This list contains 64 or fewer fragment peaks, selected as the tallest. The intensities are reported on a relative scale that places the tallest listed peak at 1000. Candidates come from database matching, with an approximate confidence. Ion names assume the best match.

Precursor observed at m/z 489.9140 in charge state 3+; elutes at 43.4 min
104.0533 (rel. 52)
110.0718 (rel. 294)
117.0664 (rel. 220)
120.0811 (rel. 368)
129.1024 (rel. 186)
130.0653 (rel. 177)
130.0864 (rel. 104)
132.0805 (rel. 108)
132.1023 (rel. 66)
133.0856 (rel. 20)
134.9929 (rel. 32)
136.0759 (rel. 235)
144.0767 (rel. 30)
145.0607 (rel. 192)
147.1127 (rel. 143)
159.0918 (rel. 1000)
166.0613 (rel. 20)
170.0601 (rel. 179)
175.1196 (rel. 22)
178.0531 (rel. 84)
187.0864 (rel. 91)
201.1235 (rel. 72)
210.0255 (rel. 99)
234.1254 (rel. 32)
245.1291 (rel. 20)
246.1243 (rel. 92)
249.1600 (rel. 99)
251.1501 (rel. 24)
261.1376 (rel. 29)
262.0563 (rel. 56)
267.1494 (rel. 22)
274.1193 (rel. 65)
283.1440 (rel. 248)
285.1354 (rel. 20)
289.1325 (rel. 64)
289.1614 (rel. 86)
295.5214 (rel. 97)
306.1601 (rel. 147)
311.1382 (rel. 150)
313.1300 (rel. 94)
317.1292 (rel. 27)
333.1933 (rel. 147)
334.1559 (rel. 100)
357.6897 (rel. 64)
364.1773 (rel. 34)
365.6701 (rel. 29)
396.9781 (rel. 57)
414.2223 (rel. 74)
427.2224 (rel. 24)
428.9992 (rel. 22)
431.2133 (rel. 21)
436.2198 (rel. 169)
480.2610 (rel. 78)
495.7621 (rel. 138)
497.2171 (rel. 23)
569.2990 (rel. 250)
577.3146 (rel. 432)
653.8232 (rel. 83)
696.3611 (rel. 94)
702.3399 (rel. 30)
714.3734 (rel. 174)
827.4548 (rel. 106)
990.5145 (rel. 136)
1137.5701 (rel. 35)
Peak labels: y1 +K at 147.1127 | y2 +W at 333.1933 | y3 +F at 480.2610 | y4 +P at 577.3146 | y4(2+) at 289.1614 | y5 +H at 714.3734 | y5(2+) at 357.6897 | y6 +I at 827.4548 | y7 +Y at 990.5145 | y7(2+) at 495.7621 | y8 +F at 1137.5701 | y8(2+) at 569.2990 | b2 +GS at 145.0607 | y1-18 at 129.1024 | y1-17 at 130.0864 | y9-17(2+) at 653.8232 | b3-18 at 313.1300 | a2 at 117.0664 | PF internal at 245.1291 | SW-28 internal at 246.1243 | IH internal at 251.1501 | SW internal at 274.1193 | FY-28 internal at 283.1440 | WF-28 internal at 306.1601 | FY internal at 311.1382 | WF internal at 334.1559 | WFY internal at 497.2171 | immonium H at 110.0718 | immonium F at 120.0811 | immonium Y at 136.0759 | immonium W at 159.0918
Best match: GSWFYIHPFWK [near certain]
PTMs: none
Formula: C77H94N16O14
Calculated monoisotopic mass: 1466.7135 Da
Precursor error: +4.5 ppm
Intensity explained: 73%
Bonds covered: 9 of 10
Protein: Inositol 1,4,5-trisphosphate-gated calcium channel ITPR2 (ITPR2, Q14571)
Taxon: Homo sapiens
Precursor neutral mass: 1466.720 Da
Residues the ladder does not order: G1-S2

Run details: This sample is of Homo sapiens origin. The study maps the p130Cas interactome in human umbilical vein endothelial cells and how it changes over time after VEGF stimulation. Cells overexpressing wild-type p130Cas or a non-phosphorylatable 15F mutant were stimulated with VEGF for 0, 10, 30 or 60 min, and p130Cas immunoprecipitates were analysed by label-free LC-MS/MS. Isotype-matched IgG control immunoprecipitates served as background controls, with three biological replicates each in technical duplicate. Sample details: strain: HUVEC; material: endothelial cell lysate immunoprecipitate; treatment: untreated; time: 0 min; method: nanoLC-MS/MS Q Exactive, label-free DDA. Ions fragmented via HCD.